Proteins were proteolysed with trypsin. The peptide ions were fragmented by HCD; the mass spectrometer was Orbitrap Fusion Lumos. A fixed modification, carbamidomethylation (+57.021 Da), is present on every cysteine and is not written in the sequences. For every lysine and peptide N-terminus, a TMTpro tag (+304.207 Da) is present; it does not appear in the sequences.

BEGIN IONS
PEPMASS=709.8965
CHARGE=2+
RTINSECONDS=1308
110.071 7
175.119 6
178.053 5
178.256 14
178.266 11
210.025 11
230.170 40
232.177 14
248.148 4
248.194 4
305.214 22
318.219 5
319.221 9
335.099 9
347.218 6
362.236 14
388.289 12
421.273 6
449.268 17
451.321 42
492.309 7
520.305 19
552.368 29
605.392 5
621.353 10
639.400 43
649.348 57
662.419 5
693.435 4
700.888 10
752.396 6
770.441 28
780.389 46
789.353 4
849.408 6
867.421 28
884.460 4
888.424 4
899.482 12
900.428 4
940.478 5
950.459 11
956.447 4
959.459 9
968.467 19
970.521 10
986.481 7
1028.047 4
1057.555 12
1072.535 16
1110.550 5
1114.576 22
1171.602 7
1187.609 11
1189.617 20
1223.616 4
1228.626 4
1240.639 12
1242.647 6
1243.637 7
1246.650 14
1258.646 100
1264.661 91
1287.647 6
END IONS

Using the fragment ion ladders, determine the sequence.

The precursor's neutral mass is 1417.778 Da, given m/z 709.8965 and charge 2+.

Beginning at water plus a proton (19.018), read the y ions from the C-terminus:
y1 451.321: +432.303 = K(+304.21)
y2 552.368: +101.047 = T
y3 639.400: +87.032 = S
y4 770.441: +131.041 = M
y5 899.482: +129.041 = E
y6 970.521: +71.039 = A
y7 1057.555: +87.034 = S
Beyond the last y ion, up to the whole peptide (MH+): 361.23 = G with the terminal +304.21

b ions, from the N-terminus, starting at a proton (1.007):
b1 362.236: +361.229 = G with the terminal +304.21
b2 449.268: +87.032 = S
b3 520.305: +71.037 = A
b4 649.348: +129.043 = E
b5 780.389: +131.041 = M
b6 867.421: +87.032 = S
b7 968.467: +101.046 = T
Spacing between the final b ion and MH+ minus water: 432.31 = K(+304.21)

Match: GSAEMSTK, calculated mass 1417.773 Da.

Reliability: almost certain, 99%
Peak assignments: tag ion at 305.21, b1 at 362.24, a2 at 421.27, b2 at 449.27, y1 at 451.32, a3 at 492.31, b3 at 520.31, y2 at 552.37, a4 at 621.35, y3 at 639.40, b4 at 649.35, p-H2O++ at 700.89, a5 at 752.40, y4 at 770.44, b5 at 780.39, b6-H2O at 849.41, b6 at 867.42, y5 at 899.48, a7 at 940.48, b7-H2O at 950.46, b7 at 968.47, y6 at 970.52, y7 at 1057.56